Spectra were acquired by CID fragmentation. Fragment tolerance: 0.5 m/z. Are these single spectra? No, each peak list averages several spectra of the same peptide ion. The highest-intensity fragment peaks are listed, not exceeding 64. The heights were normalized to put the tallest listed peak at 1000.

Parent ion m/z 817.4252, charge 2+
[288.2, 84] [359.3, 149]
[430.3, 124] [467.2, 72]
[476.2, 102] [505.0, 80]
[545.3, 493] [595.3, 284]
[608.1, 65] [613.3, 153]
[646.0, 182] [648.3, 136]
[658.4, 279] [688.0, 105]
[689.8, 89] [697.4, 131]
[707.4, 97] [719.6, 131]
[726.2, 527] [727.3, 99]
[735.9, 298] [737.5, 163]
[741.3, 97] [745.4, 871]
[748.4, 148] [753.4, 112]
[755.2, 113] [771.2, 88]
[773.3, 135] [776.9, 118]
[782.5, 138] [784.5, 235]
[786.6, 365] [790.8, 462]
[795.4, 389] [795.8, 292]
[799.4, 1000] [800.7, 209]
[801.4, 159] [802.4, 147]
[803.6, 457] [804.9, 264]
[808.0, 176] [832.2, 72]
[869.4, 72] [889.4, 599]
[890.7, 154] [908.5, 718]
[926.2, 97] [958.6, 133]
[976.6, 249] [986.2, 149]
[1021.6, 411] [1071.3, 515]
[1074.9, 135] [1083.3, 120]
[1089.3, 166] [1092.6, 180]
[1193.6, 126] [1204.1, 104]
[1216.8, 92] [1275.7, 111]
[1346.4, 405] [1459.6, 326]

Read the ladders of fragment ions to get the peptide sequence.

Precursor m/z 817.4252, charge 2+, neutral mass 1632.836 Da.

We read the y series from the C-terminus, starting from water plus a proton (19.018):
y2 288.2: +269.2 = a gap, perhaps L/I + R
y3 359.3: +71.1 = A
y4 430.3: +71.0 = A
y5 545.3: +115.0 = D
y6 658.4: +113.1 = L/I
y7 745.4: +87.0 = S
y8 908.5: +163.1 = Y
y9 1021.6: +113.1 = L/I
y10 1092.6: +71.0 = A
y11 1193.6: +101.0 = T
Last y -> MH+ (whole peptide): 440.2 = an unread stretch

b ladder as read from the N-terminus, with a proton (1.007) as the base:
b? 613.3: +612.3 = an unread stretch
b? 889.4: +276.1 = a gap, perhaps E + F, or E + M(+15.99), or L/I + Y
b? 976.6: +87.2 = S
b? 1275.7: +299.1 = a gap, perhaps L/I + W
b? 1459.6: +183.9 = a gap, perhaps A + L/I, or P + S
From the last b ion to the whole peptide (MH+, less water): 156.2 = R

Between the cleavages of b 1459.6 and y 288.2, by the precursor mass: 112.9 = L/I

Partial sequence: <gap 440.2>TALYSLDAALR. Mass does not tell L from I, so L stands for either.

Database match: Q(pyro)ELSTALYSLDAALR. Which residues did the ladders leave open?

The gap of 440.2 is Q(pyro)ELS, calculated 440.191.
Its calculated mass is 1632.836 Da, and the precursor gives 1632.836.

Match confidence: near certain, 99%
What each peak is: 288.2 is y2, 359.3 is y3, 430.3 is y4, 545.3 is y5, 595.3 is b6-H2O, 613.3 is b6, 658.4 is y6, 697.4 is y13++, 745.4 is y7, 889.4 is b8, 908.5 is y8, 976.6 is b9, 1021.6 is y9, 1092.6 is y10, 1193.6 is y11, 1275.7 is b12, 1459.6 is b14